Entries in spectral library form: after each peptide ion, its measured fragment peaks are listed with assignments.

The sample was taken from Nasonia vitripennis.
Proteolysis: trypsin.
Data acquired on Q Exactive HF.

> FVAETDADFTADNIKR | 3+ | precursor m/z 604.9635
129.066	6	?
129.102	24	?
130.086	7	?
136.075	15	?
143.118	6	?
147.113	8	?
155.081	4	internal-TA-H2O
173.092	12	internal-TA
173.128	9	?
175.118	24	y1
189.086	6	internal-TD-CO
197.128	21	?
200.139	6	y3-NH3++
201.087	19	internal-AE
201.123	7	?
215.139	25	?
217.081	12	internal-TD
219.149	100	a2
223.154	4	?
225.097	19	?
225.123	8	?
247.143	26	b2
303.213	7	y2
318.180	4	b3
353.152	8	?
399.153	8	?
403.144	7	internal-TDAD
417.160	5	internal-AETD
423.186	7	?
434.215	4	?
441.197	7	?
506.768	8	?
530.341	15	y4
533.283	5	?
564.280	5	?
575.790	11	y10++
619.799	6	?
620.297	6	?
628.809	9	?
633.299	6	?
634.331	21	?
645.366	11	y5
678.335	12	?
683.833	15	y12++
716.403	23	y6
728.859	7	?
747.419	12	?
748.384	5	?
774.863	5	y14-H2O++
777.871	5	?
783.872	24	y14++
784.351	13	?
786.377	19	?
817.451	35	y7
856.502	19	?
875.479	10	?
960.451	5	?
964.517	24	y8
980.480	6	?
984.558	7	?
1079.550	22	y9
1150.580	12	y10
1265.616	10	y11
1366.643	8	y12
Assignment confidence: 0.99

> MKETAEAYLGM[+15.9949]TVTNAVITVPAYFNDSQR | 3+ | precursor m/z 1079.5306
249.159	11	?
277.154	11	?
287.135	2	internal-TNA
348.193	3	?
390.206	4	y3
407.742	2	?
417.208	3	?
446.272	4	?
549.248	7	y9++
619.281	2	y5
646.388	4	?
690.311	4	b6
760.391	3	?
761.358	4	b7
762.346	3	?
766.346	4	y6
814.477	38	?
855.407	3	b16-H2O++
864.399	9	b16++
891.439	2	?
901.439	3	?
905.436	2	b17-NH3++
913.941	2	b17++
924.416	5	b8
927.561	12	?
929.394	4	y7
1000.438	3	y8
1002.433	2	?
1007.504	3	?
1011.990	2	b19-H2O++
1037.494	6	b9
1042.589	10	?
1094.526	2	b10
1097.497	100	y9
1103.515	2	?
1115.071	4	?
1172.579	4	?
1189.655	6	?
1190.659	7	?
1196.568	9	y10
1198.561	2	?
1246.678	15	?
1247.680	16	?
1279.649	4	?
1287.602	2	?
1297.615	20	y11
1335.640	3	?
1344.172	4	?
1371.703	2	?
1392.698	2	y12-H2O
1409.740	8	?
1410.712	25	y12
1435.708	2	?
1441.668	3	b13
1442.669	3	b13 13C
1444.255	3	?
1444.713	3	?
1479.785	5	?
1480.245	5	?
1481.768	4	?
1509.766	4	y13
1826.881	3	b17
1928.986	5	?
1929.973	10	?
Assignment confidence: 0.99

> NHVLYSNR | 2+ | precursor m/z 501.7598
70.066	14	?
72.081	12	imm(V)
77.820	8	?
84.081	59	?
86.097	97	imm(L/I)
110.071	33	imm(H)
121.594	8	?
129.102	100	?
130.086	31	?
136.076	14	imm(Y)
147.113	51	?
158.092	8	y1-NH3
175.119	59	y1
185.128	11	?
189.086	13	?
199.180	38	?
216.386	11	?
217.082	14	?
227.175	10	?
235.082	46	b2-NH3
242.151	10	?
252.109	93	b2
260.197	11	?
288.203	9	?
299.061	9	?
302.469	10	?
351.176	32	b3
387.718	15	?
444.740	13	y7++
483.234	11	?
484.298	10	?
539.252	36	y4
652.340	72	y5
751.411	72	y6
752.404	33	?
773.414	13	?
774.427	49	?
Assignment confidence: 0.99

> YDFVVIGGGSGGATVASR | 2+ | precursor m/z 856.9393
120.081	32	imm(F)
129.102	43	?
133.043	3	?
136.076	13	imm(Y)
143.117	3	?
147.114	11	?
157.097	9	?
175.120	16	y1
185.165	5	?
187.145	3	?
201.125	3	?
219.149	4	?
227.104	3	?
228.135	15	internal-IGG
234.146	4	?
247.145	4	?
279.099	12	b2
299.141	3	?
299.209	3	?
362.174	5	internal-DFV
426.165	25	b3
427.174	4	?
435.186	4	?
461.242	5	internal-DFVV
497.242	11	a4
513.271	10	?
525.233	17	b4
531.276	100	?
605.348	14	?
624.311	11	b5
630.354	4	?
633.363	4	?
657.363	3	?
661.813	10	?
718.389	4	y8
801.398	5	?
807.905	10	?
822.403	3	?
825.428	5	?
825.939	10	?
839.470	3	?
862.429	4	y10
893.456	3	?
919.464	19	y11
941.950	5	?
942.438	5	?
969.444	10	?
973.441	5	?
973.944	14	?
974.461	10	?
976.479	68	y12
1018.537	13	?
1077.512	4	?
1082.530	11	?
1089.568	42	y13
1131.607	4	?
1150.651	4	?
1188.639	22	y14
1195.609	4	?
1281.652	3	?
1322.625	5	?
1358.671	3	?
1409.703	13	?
1473.713	14	?
Assignment confidence: 0.90

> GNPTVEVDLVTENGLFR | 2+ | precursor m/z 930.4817
171.112	13	internal-GL
172.071	6	b2
173.128	3	internal-TV-CO
175.118	8	y1
181.097	21	internal-PT-H2O
183.149	4	?
199.107	17	internal-PT
201.123	4	internal-TV
229.118	5	internal-VE
252.098	5	b3-NH3
268.165	4	?
269.123	4	b3
280.165	16	internal-PTV-H2O
298.175	8	internal-PTV
322.187	6	y2
325.149	7	?
335.134	9	?
352.161	33	b4-H2O
353.145	9	b4-NH3
370.172	9	b4
399.223	4	?
406.207	5	?
409.206	4	?
427.218	27	internal-PTVE
434.202	13	?
451.230	23	b5-H2O
452.216	13	b5-NH3
469.240	8	b5
492.292	7	y4
508.273	4	?
526.289	8	internal-PTVEV
563.244	4	?
580.272	6	b6-H2O
581.256	12	b6-NH3
598.280	12	b6
606.334	22	y5
641.312	15	internal-PTVEVD
662.312	4	?
679.334	5	b7-H2O
680.321	5	b7-NH3
697.342	6	?
707.293	4	?
735.377	15	y6
754.391	6	?
822.312	7	?
835.935	3	y15-H2O++
836.425	76	y7
844.947	9	y15++
908.485	5	?
925.464	7	b9
935.493	53	y8
950.378	8	?
1048.576	38	y9
1148.595	7	?
1163.603	83	y10
1262.672	53	y11
1269.542	4	?
1373.718	10	?
1374.702	8	?
1391.715	100	y12
1398.683	4	?
1490.786	31	y13
1591.826	12	y14
1688.869	5	y15
Assignment confidence: 0.99